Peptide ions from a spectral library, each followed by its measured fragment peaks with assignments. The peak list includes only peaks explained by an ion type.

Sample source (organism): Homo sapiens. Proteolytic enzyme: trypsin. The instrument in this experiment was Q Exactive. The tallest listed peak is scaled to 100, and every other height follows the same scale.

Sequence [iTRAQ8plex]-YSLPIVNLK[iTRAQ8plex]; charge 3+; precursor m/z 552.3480
136.076   11 (imm. Y)
183.149   39 (int. LP-CO)
211.144   24 (int. LP)
214.119   13 (int. VN)
305.209   19 (intact tag)
440.280   10 (a1)
451.315   83 (y1)
468.273   40 (b1)
527.310   6 (a2)
537.293   53 (b2-H2O)
555.305   50 (b2)
564.399   26 (y2)
640.394   21 (a3)
650.379   41 (b3-H2O)
661.417   10 (y3-NH3)
668.389   100 (b3)
678.442   25 (y3)
760.481   8 (y4-NH3)
765.440   11 (b4)
777.508   12 (y4)
850.531   7 (a5)
878.525   27 (b5)
Estimated probability: 99%

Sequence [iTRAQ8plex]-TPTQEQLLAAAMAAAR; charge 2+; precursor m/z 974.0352
158.092   14 (y1-NH3)
175.119   49 (y1)
378.261   10 (a1)
406.256   70 (b1)
519.277   8 (y5)
584.268   8 (int. PTQEQ)
590.306   16 (y6)
661.345   24 (y7)
732.383   35 (y8)
845.466   30 (y9)
958.550   19 (y10)
965.028   17 (parent-H2O++)
989.525   8 (b6)
1086.608   28 (y11)
1215.656   20 (y12)
1343.722   10 (y13)
1444.761   8 (y14)
1541.811   100 (y15)
Estimated probability: 99%

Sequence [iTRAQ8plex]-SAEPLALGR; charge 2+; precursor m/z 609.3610
112.087   15 (imm. R-NH3)
158.092   23 (y1-NH3)
175.119   52 (y1)
215.114   14 (y2-NH3)
232.141   16 (y2)
282.181   31 (int. PLA)
305.209   24 (intact tag)
328.198   9 (y3-NH3)
345.226   8 (y3)
392.242   23 (b1)
416.258   15 (y4)
445.267   10 (b2-H2O)
463.279   20 (b2)
592.321   55 (b3)
626.399   100 (y6)
755.430   12 (y7)
802.455   10 (b5)
826.478   21 (y8)
873.494   9 (b6)
Estimated probability: 99%